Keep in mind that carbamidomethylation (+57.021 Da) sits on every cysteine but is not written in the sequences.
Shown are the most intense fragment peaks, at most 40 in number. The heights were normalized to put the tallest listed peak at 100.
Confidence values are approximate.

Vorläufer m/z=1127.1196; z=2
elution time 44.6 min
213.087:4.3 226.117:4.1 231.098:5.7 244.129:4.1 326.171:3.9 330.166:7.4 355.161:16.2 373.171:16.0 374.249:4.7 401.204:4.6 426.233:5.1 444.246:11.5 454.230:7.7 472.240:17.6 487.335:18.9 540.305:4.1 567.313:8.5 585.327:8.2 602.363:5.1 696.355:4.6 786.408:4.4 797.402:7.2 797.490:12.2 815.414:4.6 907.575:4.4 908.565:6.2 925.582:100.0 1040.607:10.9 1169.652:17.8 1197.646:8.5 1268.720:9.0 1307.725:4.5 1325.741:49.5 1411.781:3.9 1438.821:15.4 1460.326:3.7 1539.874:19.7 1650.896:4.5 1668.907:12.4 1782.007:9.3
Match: AATEVLETLGVEDPILDIARK
Probability: 99%
Mods: none | Elemental formula: C99H169N25O34 | Mass error: -0.8 ppm | Share of listed intensity explained: 90% | Species: Flavobacterium johnsoniae
Annotation: [(213.087, "internal-DP"), (226.117, "b3-H2O"), (231.098, "internal-TE"), (244.129, "b3"), (326.171, "internal-DPI"), (330.166, "internal-TEV"), (355.161, "b4-H2O"), (373.171, "b4"), (374.249, "y3"), (401.204, "internal-ATEV"), (444.246, "a5"), (454.230, "b5-H2O"), (472.240, "b5"), (487.335, "y4"), (567.313, "b6-H2O"), (585.327, "b6"), (602.363, "y5"), (696.355, "b7-H2O"), (797.402, "b8-H2O"), (815.414, "b8"), (907.575, "y8-H2O"), (925.582, "y8"), (1040.607, "y9"), (1169.652, "y10"), (1268.720, "y11"), (1307.725, "y12-H2O"), (1325.741, "y12"), (1438.821, "y13"), (1539.874, "y14"), (1650.896, "y15-H2O"), (1668.907, "y15"), (1782.007, "y16")]

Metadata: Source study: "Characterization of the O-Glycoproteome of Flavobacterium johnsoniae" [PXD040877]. Species sampled: Flavobacterium johnsoniae UW101. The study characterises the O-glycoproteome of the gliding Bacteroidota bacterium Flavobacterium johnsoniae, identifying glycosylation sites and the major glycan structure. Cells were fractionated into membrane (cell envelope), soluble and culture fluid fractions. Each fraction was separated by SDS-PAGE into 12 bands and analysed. Sample conditions: strain: UW101; extract: SDS-PAGE gel bands, trypsin digest. Proteolytic enzyme: trypsin. The data come from Orbitrap Fusion Lumos.